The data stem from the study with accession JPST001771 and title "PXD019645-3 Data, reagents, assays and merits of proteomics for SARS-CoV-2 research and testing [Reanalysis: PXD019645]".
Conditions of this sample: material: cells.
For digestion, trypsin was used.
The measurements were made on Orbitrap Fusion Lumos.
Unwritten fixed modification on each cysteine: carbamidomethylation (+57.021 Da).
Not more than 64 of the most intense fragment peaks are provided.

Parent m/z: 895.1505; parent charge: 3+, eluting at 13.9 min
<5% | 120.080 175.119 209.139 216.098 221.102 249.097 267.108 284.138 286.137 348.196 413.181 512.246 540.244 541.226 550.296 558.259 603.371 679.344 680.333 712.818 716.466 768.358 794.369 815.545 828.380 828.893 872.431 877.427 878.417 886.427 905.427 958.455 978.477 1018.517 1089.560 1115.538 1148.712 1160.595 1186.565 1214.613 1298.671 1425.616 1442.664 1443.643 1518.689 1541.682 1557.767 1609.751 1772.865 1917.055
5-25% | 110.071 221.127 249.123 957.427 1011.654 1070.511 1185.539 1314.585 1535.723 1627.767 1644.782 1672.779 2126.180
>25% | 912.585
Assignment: DGLGNTPLHLAACTNHVPVITTLLR
ID confidence: near certain
PTMs: only the fixed ones
Molecular formula: C117H195N35O35S
Mass error: +0.8 ppm
Matched intensity: 63%
Bond coverage: 12 of 24
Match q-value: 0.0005
Measured neutral mass: 2682.430 Da
Interpreted peaks: 110.071 = immonium H; 175.119 = y1; 216.098 = int. NT; 286.137 = b3; 540.244 = b6-H2O; 541.226 = b6-NH3; 558.259 = b6; 603.371 = y5; 716.466 = y6; 768.358 = b15++; 815.545 = y7; 828.380 = b16-NH3++; 877.427 = b17-H2O++; 886.427 = b17++; 912.585 = y8; 1011.654 = y9; 1018.517 = b10; 1089.560 = b11; 1148.712 = y10; 1160.595 = b12; 1518.689 = b15-NH3; 1535.723 = b15; 1644.782 = a16; 1672.779 = b16; 2126.180 = y19